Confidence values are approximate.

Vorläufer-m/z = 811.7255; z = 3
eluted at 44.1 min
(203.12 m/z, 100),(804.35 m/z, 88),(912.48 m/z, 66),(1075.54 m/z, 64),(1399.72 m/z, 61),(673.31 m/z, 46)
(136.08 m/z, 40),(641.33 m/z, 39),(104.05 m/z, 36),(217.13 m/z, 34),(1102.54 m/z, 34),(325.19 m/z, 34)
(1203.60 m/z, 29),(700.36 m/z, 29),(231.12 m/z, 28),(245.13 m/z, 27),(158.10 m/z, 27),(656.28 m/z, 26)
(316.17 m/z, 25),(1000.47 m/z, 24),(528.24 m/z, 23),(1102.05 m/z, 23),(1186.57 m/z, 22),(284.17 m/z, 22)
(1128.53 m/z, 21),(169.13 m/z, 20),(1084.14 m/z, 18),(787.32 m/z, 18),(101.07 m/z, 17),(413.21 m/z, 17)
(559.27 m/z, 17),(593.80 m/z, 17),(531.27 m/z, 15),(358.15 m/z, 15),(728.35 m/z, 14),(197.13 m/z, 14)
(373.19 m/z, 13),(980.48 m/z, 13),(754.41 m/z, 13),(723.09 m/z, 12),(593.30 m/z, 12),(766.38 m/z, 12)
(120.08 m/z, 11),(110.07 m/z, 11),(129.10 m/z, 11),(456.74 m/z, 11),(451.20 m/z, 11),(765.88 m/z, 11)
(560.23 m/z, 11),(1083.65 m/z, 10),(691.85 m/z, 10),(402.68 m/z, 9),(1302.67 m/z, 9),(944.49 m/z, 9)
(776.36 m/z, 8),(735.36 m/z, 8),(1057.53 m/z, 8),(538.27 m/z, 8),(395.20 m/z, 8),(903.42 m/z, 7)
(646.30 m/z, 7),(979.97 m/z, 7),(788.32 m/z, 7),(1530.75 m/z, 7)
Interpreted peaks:
284.17,y2 +HK
413.21,y3 +E
528.24,y4 +D
641.33,y5 +L
754.41,y6 +I
912.48,y8 +TG
456.74,y8++
1075.54,y9 +Y
538.27,y9++
1203.60,y10 +Q
1302.67,y11 +V
1399.72,y12 +P
700.36,y12++
1530.75,y13 +M
765.88,y13++
979.97,y17++
1102.05,y19++ +PF
231.12,b2 +MV
903.42,b8
129.10,y1-H2O
395.20,y3-H2O
1057.53,y9-H2O
1186.57,y10-NH3
593.30,y10-H2O++
593.80,y10-NH3++
691.85,y12-NH3++
203.12,a2
169.13,internal VP-CO
197.13,internal VP
217.13,internal PF-CO
245.13,internal PF
316.17,internal PFA
325.19,internal PVQ
358.15,internal GWN
373.19,internal PFAG
559.27,internal PFAGW
673.31,internal PFAGWN
101.07,imm(Q)
104.05,imm(M)
110.07,imm(H)
120.08,imm(F)
136.08,imm(Y)
766.38,y13++ M+1
980.48,y17++ M+1
1102.54,y19++ M+1
Proposed peptides:
#1 MVPFAGWNMPVQYTGILDEHK | probable, 90%
Bond coverage: 13 of 20; Source protein: Aminomethyltransferase (gcvT, B2UNH2); Precursor neutral mass: 2432.155 Da; Order taken from the database: M1-V2, P3-F4, A5-N8, T14-G15, H20-K21

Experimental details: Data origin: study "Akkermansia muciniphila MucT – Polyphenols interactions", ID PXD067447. The sample under study is from Akkermansia muciniphila ATCC BAA-835. Experimental condition: strain: MucT (ATCC BAA-835); material: cells; medium: basal medium; treatment: vehicle control; time: 12 h. Digested with trypsin. Spectra from Orbitrap Exploris 480, fragmentation method HCD.